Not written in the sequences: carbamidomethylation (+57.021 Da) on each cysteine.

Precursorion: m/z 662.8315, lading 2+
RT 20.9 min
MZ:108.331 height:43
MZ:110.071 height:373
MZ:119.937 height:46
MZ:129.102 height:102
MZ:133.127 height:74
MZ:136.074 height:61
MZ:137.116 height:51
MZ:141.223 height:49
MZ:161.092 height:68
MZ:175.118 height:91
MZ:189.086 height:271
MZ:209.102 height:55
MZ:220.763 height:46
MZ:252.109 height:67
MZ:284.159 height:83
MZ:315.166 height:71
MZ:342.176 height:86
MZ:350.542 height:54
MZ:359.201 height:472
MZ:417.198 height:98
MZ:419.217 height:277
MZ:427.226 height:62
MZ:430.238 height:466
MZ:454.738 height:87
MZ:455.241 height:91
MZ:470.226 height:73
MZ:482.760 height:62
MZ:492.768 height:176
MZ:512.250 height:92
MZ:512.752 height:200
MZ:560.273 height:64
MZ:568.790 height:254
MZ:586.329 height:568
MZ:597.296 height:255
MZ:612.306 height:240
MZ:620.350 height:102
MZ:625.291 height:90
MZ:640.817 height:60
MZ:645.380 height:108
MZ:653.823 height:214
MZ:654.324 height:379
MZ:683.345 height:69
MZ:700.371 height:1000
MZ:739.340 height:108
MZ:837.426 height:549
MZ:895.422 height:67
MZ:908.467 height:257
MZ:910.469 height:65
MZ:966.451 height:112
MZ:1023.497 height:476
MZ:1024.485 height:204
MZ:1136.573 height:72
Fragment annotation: imm(H) = 110.07; a2 = 161.09; y1 = 175.12; b2 = 189.09; int AH = 209.10; int HN = 252.11; b3-H2O = 284.16; y3-NH3 = 342.18; y3 = 359.20; b4 = 417.20; y8++ = 419.22; y4 = 430.24; y9++ = 454.74; y9++ isotope = 455.24; b5-H2O = 470.23; y10++ = 512.25; y11-NH3++ = 560.27; y11++ = 568.79; y6 = 586.33; a6 = 597.30; y12++ = 612.31; b6 = 625.29; prec-H2O++ = 653.82; prec-NH3++ = 654.32; y7-NH3 = 683.35; y7 = 700.37; b7 = 739.34; y8 = 837.43; b9 = 895.42; y9 = 908.47; b10 = 966.45; y10 = 1023.50; y11 = 1136.57
Interpretation: TSIDAHNGVAPSR
Match probability: 0.99
Precursor error: -3.5 ppm; Explained intensity: 82%; Protein: Serine/threonine-protein kinase VRK1 (VRK1, Q99986); Precursor neutral mass: 1323.648 Da; Order taken from the database: G8-V9, P11-S12

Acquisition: The sample analysed here came from Homo sapiens. Recorded for this sample: extract: whole proteome; method: triplex SILAC (light/medium/heavy), basic reversed-phase fractionation, Q Exactive; silac mix: light lenalidomide 1 uM, medium lenalidomide 10 uM, heavy DMSO; fraction: 13. The data were collected using HCD fragmentation.